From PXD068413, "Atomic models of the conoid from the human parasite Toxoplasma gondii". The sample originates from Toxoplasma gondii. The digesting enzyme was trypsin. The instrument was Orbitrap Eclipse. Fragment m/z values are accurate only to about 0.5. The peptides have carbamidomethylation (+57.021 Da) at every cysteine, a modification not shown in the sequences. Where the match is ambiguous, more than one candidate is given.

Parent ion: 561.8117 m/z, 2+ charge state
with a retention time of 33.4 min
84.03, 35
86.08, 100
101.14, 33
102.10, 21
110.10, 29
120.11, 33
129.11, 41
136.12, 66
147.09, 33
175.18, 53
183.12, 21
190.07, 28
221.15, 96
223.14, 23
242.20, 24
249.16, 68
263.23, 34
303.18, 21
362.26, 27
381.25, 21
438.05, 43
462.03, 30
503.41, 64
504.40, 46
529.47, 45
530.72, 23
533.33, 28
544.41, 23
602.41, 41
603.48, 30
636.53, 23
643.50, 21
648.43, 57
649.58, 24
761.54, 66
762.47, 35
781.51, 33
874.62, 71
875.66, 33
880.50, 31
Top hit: TFLLDTEKR
ID confidence: near certain
Elemental formula: C50H83N13O16; Calculated mass: 1121.6081 Da; Share of listed intensity explained: 49%; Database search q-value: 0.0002; Precursor neutral mass: 1121.609 Da; Residues the ladder does not order: T1-F2, T6-E7
Fragment annotation: y1 175.18 | y2 303.18 | y4 533.33 | y5 648.43 | y6 761.54 | y6(2+) 381.25 | y7 874.62 | y7(2+) 438.05 | b2 249.16 | b3 362.26 | a2 221.15 | immonium L/I 86.08 | immonium F 120.11 | y5 M+1 649.58 | y6 M+1 762.47 | y7 M+1 875.66